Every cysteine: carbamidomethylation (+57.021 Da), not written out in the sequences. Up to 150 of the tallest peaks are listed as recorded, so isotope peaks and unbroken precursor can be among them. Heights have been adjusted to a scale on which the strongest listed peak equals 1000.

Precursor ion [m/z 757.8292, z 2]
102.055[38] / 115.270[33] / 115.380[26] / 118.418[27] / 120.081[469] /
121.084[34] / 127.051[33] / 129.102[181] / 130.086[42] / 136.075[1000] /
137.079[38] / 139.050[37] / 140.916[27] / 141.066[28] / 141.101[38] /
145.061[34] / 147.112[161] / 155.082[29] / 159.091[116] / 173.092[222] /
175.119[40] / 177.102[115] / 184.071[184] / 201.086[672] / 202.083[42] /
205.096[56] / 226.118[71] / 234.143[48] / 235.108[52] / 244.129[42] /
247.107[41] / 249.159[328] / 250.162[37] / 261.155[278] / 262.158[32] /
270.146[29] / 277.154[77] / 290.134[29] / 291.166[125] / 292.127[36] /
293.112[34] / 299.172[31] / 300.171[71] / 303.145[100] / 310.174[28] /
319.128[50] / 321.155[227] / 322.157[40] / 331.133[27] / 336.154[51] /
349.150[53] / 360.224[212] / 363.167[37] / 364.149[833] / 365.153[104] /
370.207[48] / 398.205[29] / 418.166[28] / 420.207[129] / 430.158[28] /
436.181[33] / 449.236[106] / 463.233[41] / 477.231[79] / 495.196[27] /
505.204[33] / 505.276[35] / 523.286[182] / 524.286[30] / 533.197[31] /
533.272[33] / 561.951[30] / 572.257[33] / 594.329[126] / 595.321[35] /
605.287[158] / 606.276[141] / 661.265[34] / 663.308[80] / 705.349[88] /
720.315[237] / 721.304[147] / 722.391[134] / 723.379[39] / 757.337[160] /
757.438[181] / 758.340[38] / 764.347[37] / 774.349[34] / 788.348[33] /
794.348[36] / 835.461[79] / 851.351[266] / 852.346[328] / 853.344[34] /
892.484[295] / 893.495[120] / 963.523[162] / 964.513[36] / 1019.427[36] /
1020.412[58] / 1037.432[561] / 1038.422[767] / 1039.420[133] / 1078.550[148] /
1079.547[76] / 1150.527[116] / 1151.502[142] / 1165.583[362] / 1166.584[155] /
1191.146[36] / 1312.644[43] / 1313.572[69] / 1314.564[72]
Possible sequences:
- AEYIWMDGQEGSK as its M+1 isotope: moderate
- AEYIWMDGQ(+0.98)EGSK: very weak
The 1 Da shift has two readings: isotope or deamidation.
Observed mass: 1513.644 Da (M+1 peak)
Identified fragments (first sequence):
  102.055 imm. E
  127.051 GS-H2O internal
  129.102 y1-H2O+
  130.086 y1-NH3+
  136.075 imm. Y
  137.079 imm. Y isotope
  145.061 GS internal
  147.112 y1+
  159.091 imm. W
  173.092 a2+
  201.086 b2+
  234.143 y2+
  249.159 YI-CO internal
  250.162 YI-CO internal isotope
  277.154 YI internal
  291.166 y3+
  293.112 EY internal
  300.171 IW internal
  303.145 y6++
  336.154 a3+
  364.149 b3+
  365.153 b3+ isotope
  420.207 y4+
  430.158 DGQE internal
  449.236 a4+
  463.233 YIW internal
  477.231 b4+
  605.287 y6+
  663.308 b5+
  720.315 y7+
  757.337 precursor++
  794.348 b6+
  851.351 y8+
  1019.427 y9-H2O+
  1020.412 y9-NH3+
  1037.432 y9+
  1150.527 y10+
  1313.572 y11+
  1314.564 y11+ isotope

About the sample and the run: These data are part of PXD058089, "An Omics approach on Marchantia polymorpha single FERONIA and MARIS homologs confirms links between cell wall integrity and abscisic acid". This one is from Marchantia polymorpha. The peptides result from digestion with trypsin. Spectra from Q Exactive Plus, fragmentation method HCD.